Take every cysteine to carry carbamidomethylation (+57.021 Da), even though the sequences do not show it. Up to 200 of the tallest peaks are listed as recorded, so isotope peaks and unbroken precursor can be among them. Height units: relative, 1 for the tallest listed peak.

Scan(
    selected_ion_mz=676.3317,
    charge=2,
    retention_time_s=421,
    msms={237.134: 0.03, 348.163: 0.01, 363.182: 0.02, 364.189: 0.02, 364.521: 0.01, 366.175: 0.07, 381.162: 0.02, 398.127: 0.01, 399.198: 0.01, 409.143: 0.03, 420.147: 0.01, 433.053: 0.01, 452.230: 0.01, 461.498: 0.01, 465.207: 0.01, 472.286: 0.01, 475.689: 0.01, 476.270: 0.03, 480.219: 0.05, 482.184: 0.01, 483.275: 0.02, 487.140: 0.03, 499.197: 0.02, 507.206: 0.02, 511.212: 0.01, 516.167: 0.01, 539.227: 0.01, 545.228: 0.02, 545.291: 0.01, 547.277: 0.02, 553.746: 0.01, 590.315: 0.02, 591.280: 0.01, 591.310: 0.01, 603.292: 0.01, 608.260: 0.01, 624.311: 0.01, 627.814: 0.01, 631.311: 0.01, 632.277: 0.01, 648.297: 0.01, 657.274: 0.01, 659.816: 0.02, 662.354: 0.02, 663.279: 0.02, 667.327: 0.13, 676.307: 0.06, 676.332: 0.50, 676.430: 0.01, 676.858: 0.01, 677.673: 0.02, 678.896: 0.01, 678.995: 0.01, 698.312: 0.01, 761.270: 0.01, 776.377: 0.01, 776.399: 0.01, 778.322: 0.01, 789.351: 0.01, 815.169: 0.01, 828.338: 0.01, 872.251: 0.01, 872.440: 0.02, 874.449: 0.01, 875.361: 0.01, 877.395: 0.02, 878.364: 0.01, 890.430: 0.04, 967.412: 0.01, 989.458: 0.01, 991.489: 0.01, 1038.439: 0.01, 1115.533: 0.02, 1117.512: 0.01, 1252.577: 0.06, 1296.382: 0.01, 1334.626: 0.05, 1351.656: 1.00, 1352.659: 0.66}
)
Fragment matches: y3 363.18 | y4 476.27 | y5 590.32 | y8 872.44 | y10 1115.53 | y11 1252.58 | b2 237.13 | b3 366.18 | b4 480.22 | b9 989.46 | b3-H2O 348.16 | precursor-H2O++ 667.33 | precursor++ 676.33 | precursor 1351.66 | precursor M+1 1352.66
Putative peptide: VHENPNANIDTK
Match probability: 0.99
Other contenders: none
Modified residues: none | Chemical formula: C56H90N18O21 | Theoretical neutral mass: 1350.6528 Da | Intensity explained: 75% | Bonds covered: 7 of 11 | Organism: Saccharomyces cerevisiae | Observed mass: 1350.649 Da

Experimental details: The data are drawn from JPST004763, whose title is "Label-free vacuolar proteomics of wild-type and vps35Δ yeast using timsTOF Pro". Origin (species): Saccharomyces cerevisiae. Conditions of this sample: strain: BY4741; material: isolated vacuoles; genotype: vps35 deletion; time: stationary phase. The digesting enzyme was trypsin. Note that the instrument was timsTOF Pro.